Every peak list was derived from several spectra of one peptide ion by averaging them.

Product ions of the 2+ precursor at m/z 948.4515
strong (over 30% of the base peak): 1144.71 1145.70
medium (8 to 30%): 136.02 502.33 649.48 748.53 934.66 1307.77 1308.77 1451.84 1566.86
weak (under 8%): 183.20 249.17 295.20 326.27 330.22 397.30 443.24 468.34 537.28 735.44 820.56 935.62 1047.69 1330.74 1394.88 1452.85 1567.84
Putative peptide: NSQDGSYPIDAVFMPVR, near certain
Modified residues: none
Formula: C83H126N22O27S
Calculated mass: 1894.8883 Da
Matched intensity: 86%
Species: Zea mays
Residues whose order the peaks leave open: N1-Q3, D10-A11, F13-R17
Labelled peaks:
ion	m/z
y10	1144.71
y10 13C	1145.70
y11	1307.77
y8	934.66
y5	649.48
immonium Y	136.02
y13	1451.84
b5 or y4	502.33
y14	1566.86
y11 13C	1308.77
y6	748.53
y13 13C	1452.85
y12	1394.88
y9	1047.69
b3	330.22
y8 13C	935.62
y14 13C	1567.84
b7-NH3	735.44

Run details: The sample derives from Zea mays. Tandem mass spectra were obtained by HCD. Low-resolution MS/MS; allow 0.5 m/z on fragment masses.